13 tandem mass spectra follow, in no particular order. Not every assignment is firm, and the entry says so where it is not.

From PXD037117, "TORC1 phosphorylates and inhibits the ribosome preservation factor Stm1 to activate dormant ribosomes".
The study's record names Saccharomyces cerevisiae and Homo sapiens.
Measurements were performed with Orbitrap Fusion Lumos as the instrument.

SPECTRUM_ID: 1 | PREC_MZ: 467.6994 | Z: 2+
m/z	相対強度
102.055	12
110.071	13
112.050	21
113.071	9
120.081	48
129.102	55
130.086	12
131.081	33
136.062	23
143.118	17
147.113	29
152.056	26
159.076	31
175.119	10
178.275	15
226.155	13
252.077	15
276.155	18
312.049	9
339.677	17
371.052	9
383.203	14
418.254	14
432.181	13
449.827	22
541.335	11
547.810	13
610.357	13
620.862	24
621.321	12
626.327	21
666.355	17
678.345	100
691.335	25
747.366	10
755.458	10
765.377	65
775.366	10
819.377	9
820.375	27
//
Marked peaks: 147.113 (y1+ +K) | 276.155 (y2+ +E) | 432.181 (y7++) | 159.076 (b2+ +AS) | 129.102 (y1-H2O+) | 130.086 (y1-NH3+) | 621.321 (y5-H3PO4+) | 678.345 (y6-H3PO4+) | 339.677 (y6-H3PO4++) | 765.377 (y7-H3PO4+) | 383.203 (y7-H3PO4++) | 131.081 (a2+) | 102.055 (imm(E))
Likeliest peptide: ASGS(+79.97)YLEK
ID confidence: near certain

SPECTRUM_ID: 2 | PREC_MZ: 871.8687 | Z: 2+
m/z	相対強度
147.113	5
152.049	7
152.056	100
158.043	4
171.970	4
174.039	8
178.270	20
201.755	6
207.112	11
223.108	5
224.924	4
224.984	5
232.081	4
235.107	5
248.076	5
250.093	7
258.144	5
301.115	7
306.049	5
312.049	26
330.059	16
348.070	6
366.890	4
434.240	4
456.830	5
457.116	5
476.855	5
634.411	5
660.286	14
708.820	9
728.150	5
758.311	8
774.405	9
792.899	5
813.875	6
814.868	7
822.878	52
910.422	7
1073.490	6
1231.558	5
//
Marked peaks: no ion series assigned
Likeliest peptide: unknown

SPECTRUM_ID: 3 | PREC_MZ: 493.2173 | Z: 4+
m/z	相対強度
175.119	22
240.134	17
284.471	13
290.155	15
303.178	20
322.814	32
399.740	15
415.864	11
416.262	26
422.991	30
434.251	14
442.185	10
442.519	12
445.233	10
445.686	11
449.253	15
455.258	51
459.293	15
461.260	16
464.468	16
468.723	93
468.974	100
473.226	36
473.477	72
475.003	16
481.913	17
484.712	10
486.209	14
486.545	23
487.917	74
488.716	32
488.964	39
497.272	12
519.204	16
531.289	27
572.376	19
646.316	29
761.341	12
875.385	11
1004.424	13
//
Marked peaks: 175.119 (y1+ +R) | 303.178 (y2+ +Q) | 416.262 (y3+ +L) | 531.289 (y4+ +D) | 646.316 (y5+ +D) | 761.341 (y6+ +D) | 875.385 (y7+ +N) | 1004.424 (y8+ +E) | 284.471 (b7+++) | 322.814 (b8+++ +D) | 442.185 (b11+++ +END) | 468.723 (p-H3PO4++++) | 488.716 (p-H2O++++) | 488.964 (p-NH3++++) | 442.519 (b11+++ M+1) | 468.974 (p-H3PO4++++ M+1)
Likeliest peptide: RRGTGRS(+79.97)DENDDDLQR
ID confidence: likely
Could also be: RRGT(+79.97)GRSDENDDDLQR - long shot
Localization is not certain.

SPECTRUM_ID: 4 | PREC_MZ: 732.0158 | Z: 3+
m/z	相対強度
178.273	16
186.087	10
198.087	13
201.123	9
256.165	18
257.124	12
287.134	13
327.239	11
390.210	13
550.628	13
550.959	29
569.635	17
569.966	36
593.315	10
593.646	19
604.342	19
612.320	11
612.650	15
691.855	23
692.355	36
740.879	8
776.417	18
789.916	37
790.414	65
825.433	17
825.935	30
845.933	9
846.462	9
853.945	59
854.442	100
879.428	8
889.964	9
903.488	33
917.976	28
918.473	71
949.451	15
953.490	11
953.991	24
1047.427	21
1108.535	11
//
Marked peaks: no ion series assigned
Likeliest peptide: no confident match

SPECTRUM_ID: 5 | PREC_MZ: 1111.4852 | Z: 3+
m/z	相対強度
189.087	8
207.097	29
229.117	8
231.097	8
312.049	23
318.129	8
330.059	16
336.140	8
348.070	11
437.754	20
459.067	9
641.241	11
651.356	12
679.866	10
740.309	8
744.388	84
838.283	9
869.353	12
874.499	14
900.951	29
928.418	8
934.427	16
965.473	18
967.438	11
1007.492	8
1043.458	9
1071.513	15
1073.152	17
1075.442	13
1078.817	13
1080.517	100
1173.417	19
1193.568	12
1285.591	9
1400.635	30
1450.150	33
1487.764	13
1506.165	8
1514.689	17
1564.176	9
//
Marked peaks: no ion series assigned
Likeliest peptide: no confident match

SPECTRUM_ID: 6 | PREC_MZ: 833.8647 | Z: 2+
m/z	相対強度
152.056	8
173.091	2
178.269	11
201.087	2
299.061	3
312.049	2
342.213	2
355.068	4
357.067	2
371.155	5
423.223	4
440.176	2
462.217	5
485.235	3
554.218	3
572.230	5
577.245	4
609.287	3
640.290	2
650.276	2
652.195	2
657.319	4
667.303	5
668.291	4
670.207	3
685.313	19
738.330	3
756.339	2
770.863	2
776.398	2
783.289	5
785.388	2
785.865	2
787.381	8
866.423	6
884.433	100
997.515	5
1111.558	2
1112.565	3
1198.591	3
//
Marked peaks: 462.217 (y4+) | 577.245 (y5+ +D) | 787.381 (y7+ +PL) | 884.433 (y8+ +P) | 997.515 (y9+ +I) | 1111.558 (y10+ +N) | 1198.591 (y11+ +S) | 201.087 (b2+ +AE) | 670.207 (b6+) | 783.289 (b7+ +I) | 866.423 (y8-H2O+) | 371.155 (b4-H3PO4+) | 572.230 (b6-H3PO4+) | 652.195 (b6-H2O+) | 685.313 (b7-H3PO4+) | 173.091 (a2+) | 423.223 (internal PPLD) | 609.287 (internal PPLDGE) | 1112.565 (y10+ M+1)
Likeliest peptide: AES(+79.97)TSNIPPLDGEEK
ID confidence: toss-up
Could also be: AEST(+79.97)SNIPPLDGEEK - long shot
Localization is not certain.

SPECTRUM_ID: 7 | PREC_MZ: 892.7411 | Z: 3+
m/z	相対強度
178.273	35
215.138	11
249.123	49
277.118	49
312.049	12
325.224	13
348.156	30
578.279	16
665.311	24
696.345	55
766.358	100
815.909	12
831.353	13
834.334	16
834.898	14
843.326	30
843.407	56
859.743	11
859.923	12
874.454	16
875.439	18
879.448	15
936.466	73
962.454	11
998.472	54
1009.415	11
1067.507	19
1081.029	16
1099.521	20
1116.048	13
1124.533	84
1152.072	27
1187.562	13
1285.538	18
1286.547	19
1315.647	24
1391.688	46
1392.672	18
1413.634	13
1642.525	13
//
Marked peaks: 578.279 (y5+) | 665.311 (y6+ +S) | 766.358 (y7+ +T) | 879.448 (y8+ +I) | 936.466 (y9+ +G) | 1067.507 (y10+ +M) | 1124.533 (y11+ +G) | 1391.688 (y14+ +PGL) | 696.345 (y14++) | 874.454 (y17++ +KVE) | 277.118 (b2+ +FE) | 348.156 (b3+ +A) | 1285.538 (b11+) | 1116.048 (y22-H3PO4++) | 831.353 (b8-H3PO4+) | 1187.562 (b11-H3PO4+) | 249.123 (a2+) | 215.138 (internal IT) | 1286.547 (b11+ M+1) | 1392.672 (y14+ M+1)
Likeliest peptide: FEAAES(+79.97)DVKVEPGLGMGITSSQSEK
ID confidence: near certain

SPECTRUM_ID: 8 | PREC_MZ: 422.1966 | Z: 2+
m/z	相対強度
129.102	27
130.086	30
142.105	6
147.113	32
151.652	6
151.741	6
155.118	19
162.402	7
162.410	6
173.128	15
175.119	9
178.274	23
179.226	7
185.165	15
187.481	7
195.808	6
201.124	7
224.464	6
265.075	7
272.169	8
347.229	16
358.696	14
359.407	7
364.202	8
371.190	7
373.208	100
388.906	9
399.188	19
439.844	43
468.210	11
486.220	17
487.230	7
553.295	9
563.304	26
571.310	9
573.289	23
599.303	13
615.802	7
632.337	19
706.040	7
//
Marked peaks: 147.113 (y1+ +K) | 347.229 (y3+ +LS) | 563.304 (y5+ +ES) | 129.102 (y1-H2O+) | 130.086 (y1-NH3+) | 632.337 (y6-H3PO4+) | 399.188 (b4-H3PO4+) | 599.303 (b6-H3PO4+) | 373.208 (p-H3PO4++) | 173.128 (internal SL-CO) | 201.124 (internal SL)
Likeliest peptide: LS(+79.97)ESLSK
ID confidence: very likely
Could also be: LSES(+79.97)LSK - long shot
Localization is not certain.

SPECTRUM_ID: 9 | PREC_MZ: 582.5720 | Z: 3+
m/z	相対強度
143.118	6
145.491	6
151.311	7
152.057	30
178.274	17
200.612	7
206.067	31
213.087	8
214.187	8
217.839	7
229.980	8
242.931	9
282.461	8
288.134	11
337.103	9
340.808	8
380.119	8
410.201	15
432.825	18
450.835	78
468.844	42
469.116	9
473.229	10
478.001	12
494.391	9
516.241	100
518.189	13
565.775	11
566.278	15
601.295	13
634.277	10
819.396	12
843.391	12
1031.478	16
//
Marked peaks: no ion series assigned
Likeliest peptide: no confident match

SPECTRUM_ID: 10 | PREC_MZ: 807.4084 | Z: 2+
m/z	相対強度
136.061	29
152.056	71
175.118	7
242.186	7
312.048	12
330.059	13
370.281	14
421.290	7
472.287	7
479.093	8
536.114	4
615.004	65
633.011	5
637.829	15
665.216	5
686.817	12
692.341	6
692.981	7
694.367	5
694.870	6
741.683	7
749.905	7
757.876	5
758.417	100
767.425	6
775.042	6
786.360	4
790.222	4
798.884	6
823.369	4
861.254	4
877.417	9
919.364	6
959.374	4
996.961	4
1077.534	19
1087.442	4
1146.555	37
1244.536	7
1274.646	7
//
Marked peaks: 175.118 (y1+ +R) | 692.341 (y6+) | 877.417 (y8+ +NA) | 1077.534 (y10+ +SI) | 1244.536 (y11+ +S(+79.97)) | 686.817 (y12++ +K) | 242.186 (b2+ +KI) | 370.281 (b3+ +K) | 1146.555 (y11-H3PO4+) | 1274.646 (y12-H3PO4+) | 637.829 (y12-H3PO4++) | 694.367 (y13-H3PO4++) | 758.417 (p-H3PO4++) | 694.870 (y13-H3PO4++ M+1)
Likeliest peptide: KIKS(+79.97)SINAMSAVER
ID confidence: very likely
Could also be: KIKSS(+79.97)INAMSAVER - long shot
Localization is not certain.

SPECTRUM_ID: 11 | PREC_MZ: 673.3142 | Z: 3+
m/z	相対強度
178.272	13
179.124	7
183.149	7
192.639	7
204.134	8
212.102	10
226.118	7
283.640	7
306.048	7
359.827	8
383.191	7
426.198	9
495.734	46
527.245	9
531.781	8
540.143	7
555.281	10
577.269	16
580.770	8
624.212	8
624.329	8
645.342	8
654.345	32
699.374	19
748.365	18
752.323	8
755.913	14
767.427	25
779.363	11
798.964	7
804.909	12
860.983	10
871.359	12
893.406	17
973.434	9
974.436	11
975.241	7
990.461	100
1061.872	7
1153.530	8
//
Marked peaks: no ion series assigned
Likeliest peptide: no confident match

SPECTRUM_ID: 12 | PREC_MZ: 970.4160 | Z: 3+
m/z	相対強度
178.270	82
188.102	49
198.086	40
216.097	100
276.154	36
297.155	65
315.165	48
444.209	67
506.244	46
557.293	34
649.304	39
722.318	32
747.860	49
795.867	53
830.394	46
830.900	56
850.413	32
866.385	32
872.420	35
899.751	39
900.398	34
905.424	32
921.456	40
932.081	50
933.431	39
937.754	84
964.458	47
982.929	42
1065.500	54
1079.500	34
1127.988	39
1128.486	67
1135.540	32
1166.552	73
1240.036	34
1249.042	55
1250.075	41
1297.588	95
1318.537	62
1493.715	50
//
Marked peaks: 276.154 (y2+ +EK) | 506.244 (y4+ +TE) | 722.318 (y6+ +TD) | 850.413 (y7+ +K) | 964.458 (y8+ +N) | 1065.500 (y9+ +T) | 1166.552 (y10+ +T) | 1297.588 (y11+ +M) | 649.304 (y11++) | 1493.715 (y13+ +PV) | 216.097 (b2+ +NT) | 315.165 (b3+ +V) | 444.209 (b4+ +E) | 557.293 (b5+ +L) | 1127.988 (y19-H3PO4++) | 1249.042 (y21-H3PO4++) | 198.086 (b2-H2O+) | 297.155 (b3-H2O+) | 830.394 (b7-H2O+) | 1318.537 (b11-H3PO4+) | 188.102 (a2+) | 937.754 (p-H3PO4+++) | 1128.486 (y19-H3PO4++ M+1)
Likeliest peptide: NTVELYQHS(+79.97)PS(+79.97)PVMTTNKTDTEEK
ID confidence: near certain

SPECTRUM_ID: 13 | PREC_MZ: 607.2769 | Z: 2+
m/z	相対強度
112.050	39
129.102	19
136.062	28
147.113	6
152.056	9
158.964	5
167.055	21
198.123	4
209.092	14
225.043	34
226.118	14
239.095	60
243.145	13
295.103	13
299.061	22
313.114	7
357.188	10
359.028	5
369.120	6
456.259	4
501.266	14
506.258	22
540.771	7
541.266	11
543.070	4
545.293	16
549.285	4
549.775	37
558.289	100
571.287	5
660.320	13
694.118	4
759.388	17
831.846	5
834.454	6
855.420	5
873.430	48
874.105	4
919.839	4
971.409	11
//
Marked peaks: 147.113 (y1+ +K) | 971.409 (y8+) | 243.145 (b2+ +NK) | 357.188 (b3+ +N) | 456.259 (b4+ +V) | 571.287 (b5+ +D) | 129.102 (y1-H2O+) | 545.293 (y5-H3PO4+) | 660.320 (y6-H3PO4+) | 759.388 (y7-H3PO4+) | 873.430 (y8-H3PO4+) | 501.266 (y9-H3PO4++) | 226.118 (b2-NH3+) | 558.289 (p-H3PO4++)
Likeliest peptide: NKNVDSLS(+79.97)EK
ID confidence: toss-up
Could also be: NKNVDS(+79.97)LSEK - toss-up
Localization is not certain.